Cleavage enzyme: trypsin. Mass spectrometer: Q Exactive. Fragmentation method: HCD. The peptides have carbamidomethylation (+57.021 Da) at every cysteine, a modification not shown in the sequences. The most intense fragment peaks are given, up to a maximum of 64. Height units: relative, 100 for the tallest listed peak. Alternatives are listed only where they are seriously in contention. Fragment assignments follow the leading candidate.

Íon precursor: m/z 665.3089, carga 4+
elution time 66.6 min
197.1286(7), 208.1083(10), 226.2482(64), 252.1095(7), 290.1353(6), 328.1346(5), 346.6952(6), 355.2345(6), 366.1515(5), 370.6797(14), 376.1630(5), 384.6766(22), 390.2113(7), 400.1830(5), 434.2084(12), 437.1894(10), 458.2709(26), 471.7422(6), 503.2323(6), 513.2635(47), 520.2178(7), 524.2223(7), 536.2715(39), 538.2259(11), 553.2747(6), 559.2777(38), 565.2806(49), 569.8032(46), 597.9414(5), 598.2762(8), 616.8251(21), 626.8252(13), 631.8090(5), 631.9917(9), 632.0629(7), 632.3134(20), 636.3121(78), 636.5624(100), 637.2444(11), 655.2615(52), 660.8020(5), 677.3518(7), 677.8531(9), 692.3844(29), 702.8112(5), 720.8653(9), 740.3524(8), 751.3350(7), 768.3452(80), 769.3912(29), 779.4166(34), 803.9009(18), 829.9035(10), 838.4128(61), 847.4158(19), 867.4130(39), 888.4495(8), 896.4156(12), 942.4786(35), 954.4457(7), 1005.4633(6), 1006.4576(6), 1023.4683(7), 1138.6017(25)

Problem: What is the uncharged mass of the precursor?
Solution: By the relation M = (m/z − 1.00728) × 4, M is 2657.206 Da.

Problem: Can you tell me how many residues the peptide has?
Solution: 25 residues long.

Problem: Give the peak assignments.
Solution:
197.1286 → int PV
252.1095 → b3
328.1346 → b7(2+)
346.6952 → y6(2+)
366.1515 → b4
376.1630 → b8-NH3(2+)
384.6766 → b8(2+)
390.2113 → y7(2+)
400.1830 → int PSTN
434.2084 → b9(2+)
437.1894 → b5
458.2709 → y4
471.7422 → y8(2+)
513.2635 → y14(3+)
524.2223 → b6
569.8032 → y10(2+)
597.9414 → y16(3+)
598.2762 → y16(3+)+i
626.8252 → y11(2+)
637.2444 → b7-H2O
655.2615 → b7
660.8020 → prec-H2O(4+)
677.3518 → y12(2+)
677.8531 → y12(2+)+i
692.3844 → y6
720.8653 → y13(2+)
740.3524 → a8
768.3452 → b8
769.3912 → y14(2+)
779.4166 → y7
803.9009 → y15-H3PO4(2+)
847.4158 → y16-H3PO4(2+)
867.4130 → b9
942.4786 → y8
954.4457 → b10
1023.4683 → b11-H3PO4
1138.6017 → y10

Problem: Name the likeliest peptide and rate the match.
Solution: GGHNASMIVSS[+79.9663]PSTNPVYSPHPSVR (98%)

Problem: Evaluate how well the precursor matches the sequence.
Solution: The deviation from the calculated m/z of 665.3087 is +0.3 ppm.